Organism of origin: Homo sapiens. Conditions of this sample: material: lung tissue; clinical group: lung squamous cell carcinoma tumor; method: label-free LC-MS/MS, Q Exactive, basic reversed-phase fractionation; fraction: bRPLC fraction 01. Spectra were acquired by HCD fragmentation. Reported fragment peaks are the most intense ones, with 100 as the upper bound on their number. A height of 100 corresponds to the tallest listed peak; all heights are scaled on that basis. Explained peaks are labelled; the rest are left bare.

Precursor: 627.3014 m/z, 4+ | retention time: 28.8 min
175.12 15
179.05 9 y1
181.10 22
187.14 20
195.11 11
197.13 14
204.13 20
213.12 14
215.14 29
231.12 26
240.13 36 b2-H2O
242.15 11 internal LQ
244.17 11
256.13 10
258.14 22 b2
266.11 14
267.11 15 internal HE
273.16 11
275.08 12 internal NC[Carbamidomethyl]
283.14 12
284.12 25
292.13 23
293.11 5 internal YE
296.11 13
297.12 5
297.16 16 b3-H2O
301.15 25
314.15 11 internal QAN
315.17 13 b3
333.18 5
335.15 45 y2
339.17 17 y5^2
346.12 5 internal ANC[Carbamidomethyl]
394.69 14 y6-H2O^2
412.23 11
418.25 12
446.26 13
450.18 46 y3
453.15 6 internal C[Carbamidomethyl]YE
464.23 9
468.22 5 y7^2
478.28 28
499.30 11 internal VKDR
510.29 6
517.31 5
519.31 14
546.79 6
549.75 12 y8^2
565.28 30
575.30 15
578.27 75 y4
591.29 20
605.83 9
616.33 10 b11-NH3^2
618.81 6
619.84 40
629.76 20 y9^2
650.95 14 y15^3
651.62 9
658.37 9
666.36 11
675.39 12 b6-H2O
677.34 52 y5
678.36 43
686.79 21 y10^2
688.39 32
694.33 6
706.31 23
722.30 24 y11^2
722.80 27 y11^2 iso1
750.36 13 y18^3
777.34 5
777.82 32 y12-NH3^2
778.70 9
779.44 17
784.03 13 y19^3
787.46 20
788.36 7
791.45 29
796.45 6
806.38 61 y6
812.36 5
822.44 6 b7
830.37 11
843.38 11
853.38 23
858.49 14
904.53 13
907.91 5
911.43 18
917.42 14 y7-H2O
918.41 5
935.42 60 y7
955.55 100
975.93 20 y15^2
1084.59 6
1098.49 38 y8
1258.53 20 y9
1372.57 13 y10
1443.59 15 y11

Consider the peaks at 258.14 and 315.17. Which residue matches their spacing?
They sit 57.03 apart, and that matches glycine (G) (residue mass 57.02).

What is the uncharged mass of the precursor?
It comes to 2505.176 Da, via (m/z − 1.00728) × 4.

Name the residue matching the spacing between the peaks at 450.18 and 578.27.
They sit 128.09 apart, and that matches lysine (K) (residue mass 128.09).

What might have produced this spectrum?
[Carbamyl]-LTGIKHELQANC[Carbamidomethyl]YEEVKDRC[Carbamidomethyl]
Confidence: near certain, 99%

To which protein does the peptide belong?
Cofilin-1 (CFL1, P23528), residues 128 to 147.

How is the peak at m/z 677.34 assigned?
The ion y5 gives the peak at m/z 677.34; it corresponds to the last 5 residues (VKDRC), charge 1+.

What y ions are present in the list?
y1, y2, y3, y4, y5, y6, y7, y8, y9, y10, y11, y15, y18 and y19.